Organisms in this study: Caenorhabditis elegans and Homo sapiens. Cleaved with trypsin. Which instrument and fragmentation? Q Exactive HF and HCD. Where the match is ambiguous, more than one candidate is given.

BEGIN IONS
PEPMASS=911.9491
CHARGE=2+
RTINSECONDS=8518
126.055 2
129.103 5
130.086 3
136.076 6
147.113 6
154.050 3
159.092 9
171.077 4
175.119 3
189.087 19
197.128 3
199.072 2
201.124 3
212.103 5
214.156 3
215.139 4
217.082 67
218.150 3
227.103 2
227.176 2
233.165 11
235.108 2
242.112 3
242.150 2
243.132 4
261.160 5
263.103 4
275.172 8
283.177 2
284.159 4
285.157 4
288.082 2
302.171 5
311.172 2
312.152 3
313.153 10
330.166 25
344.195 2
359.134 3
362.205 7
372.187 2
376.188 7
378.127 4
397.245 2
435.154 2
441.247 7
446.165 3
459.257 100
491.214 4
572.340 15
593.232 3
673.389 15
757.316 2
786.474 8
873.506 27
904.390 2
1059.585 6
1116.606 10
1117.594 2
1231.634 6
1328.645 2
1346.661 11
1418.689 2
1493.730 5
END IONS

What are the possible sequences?
SELFDDGWSLTLPSGAK - 0.99

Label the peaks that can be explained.
y1 147.113
y2 218.150
y3 275.172
y4 362.205
y5 459.257
y6 572.340
y7 673.389
y8 786.474
y9 873.506
y10 1059.585
y11 1116.606
y12 1231.634
y13 1346.661
y14 1493.730
b2 217.082
b3 330.166
y1-H2O 129.103
y1-NH3 130.086
y2-NH3 201.124
y4-H2O 344.195
y5-H2O 441.247
y13-H2O 1328.645
b2-H2O 199.072
a2 189.087
a3 302.171
int LT-H2O 197.128
int LT 215.139
int LF-CO 233.165
int FD-CO 235.108
int PSG 242.112
int EL 243.132
int LF 261.160
int FD 263.103
int DDG 288.082
int PSGA 313.153
int DGW 359.134
int LFD 376.188
int FDD 378.127
int FDDG 435.154
int DGWS 446.165
int LFDD 491.214
imm(W) 159.092

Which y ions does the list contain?
y1, y2, y3, y4, y5, y6, y7, y8, y9, y10, y11, y12, y13 and y14.

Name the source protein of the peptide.
C2H2-type domain-containing protein (znf-622, Q18037, Caenorhabditis elegans), residues 271 to 287.